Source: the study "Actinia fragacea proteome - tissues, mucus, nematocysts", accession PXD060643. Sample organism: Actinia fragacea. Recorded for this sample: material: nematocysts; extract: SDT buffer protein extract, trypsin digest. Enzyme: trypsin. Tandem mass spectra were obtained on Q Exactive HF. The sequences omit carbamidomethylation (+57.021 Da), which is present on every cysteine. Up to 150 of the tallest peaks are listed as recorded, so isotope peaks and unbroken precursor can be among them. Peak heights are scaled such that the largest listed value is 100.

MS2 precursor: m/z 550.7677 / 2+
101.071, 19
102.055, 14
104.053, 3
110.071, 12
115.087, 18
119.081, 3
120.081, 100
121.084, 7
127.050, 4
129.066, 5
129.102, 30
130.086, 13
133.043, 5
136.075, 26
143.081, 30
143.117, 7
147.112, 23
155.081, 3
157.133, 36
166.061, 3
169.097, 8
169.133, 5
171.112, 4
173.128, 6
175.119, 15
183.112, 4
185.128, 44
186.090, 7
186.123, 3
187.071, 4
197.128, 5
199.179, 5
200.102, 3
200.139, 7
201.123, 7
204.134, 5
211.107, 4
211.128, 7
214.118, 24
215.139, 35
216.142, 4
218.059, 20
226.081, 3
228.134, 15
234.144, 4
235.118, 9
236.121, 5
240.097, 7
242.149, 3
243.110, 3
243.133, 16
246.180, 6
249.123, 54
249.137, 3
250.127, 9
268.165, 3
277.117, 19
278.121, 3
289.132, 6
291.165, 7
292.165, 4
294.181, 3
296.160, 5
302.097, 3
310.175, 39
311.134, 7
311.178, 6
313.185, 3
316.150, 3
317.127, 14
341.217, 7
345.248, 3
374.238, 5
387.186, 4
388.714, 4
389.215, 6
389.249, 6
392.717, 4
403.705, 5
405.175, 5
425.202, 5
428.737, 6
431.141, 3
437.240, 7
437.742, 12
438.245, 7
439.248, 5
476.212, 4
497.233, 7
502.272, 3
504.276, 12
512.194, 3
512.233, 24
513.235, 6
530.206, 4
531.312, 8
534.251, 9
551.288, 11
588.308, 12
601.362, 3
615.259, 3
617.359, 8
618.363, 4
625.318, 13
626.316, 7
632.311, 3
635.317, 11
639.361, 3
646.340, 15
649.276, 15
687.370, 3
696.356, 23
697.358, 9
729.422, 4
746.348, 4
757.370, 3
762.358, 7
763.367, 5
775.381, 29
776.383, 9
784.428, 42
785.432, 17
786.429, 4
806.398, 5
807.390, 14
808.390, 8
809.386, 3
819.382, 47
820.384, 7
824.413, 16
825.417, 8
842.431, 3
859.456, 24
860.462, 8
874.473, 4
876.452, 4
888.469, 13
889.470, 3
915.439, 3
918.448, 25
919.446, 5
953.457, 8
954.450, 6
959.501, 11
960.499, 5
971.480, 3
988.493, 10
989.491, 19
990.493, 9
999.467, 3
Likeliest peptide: FEQALSDYK
Posterior probability: 99%
Monoisotopic mass: 1099.5186 Da
Mass error: +2.0 ppm
Bond coverage: 8 of 8
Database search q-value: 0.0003
Peak identities: 120.081 imm(F), 249.123 a2+, 310.175 y2+, 129.102 y1-H2O+, 136.075 imm(Y), 512.233 y4+, 147.112 y1+, 696.356 y6+, 277.117 b2+, 101.071 imm(Q), 824.413 y7+, 807.390 y7-NH3+, 102.055 imm(E), 625.318 y5+, 130.086 y1-NH3+, 697.358 y6+ iso1, 250.127 a2+ iso1, 808.390 y7-NH3+ iso1, 825.417 y7+ iso1, 953.457 y8+, 121.084 imm(F) iso1, 626.316 y5+ iso1, 311.178 y2+ iso1, 513.235 y4+ iso1, 806.398 y7-H2O+, 405.175 b3+, 425.202 y3+, 403.705 y7-H2O++, 476.212 b4+, 292.165 y2-H2O+, 387.186 int ALSD, 316.150 int LSD, 278.121 b2+ iso1, 313.185 int QAL, 809.386 y7-NH3+ iso2
Further peaks fit a co-eluting peptide: LENQIDTLR (2+), giving 175.119 y1+, 243.133 b2+, 389.249 y3+, 504.276 y4+, 617.359 y5+, 859.456 y7+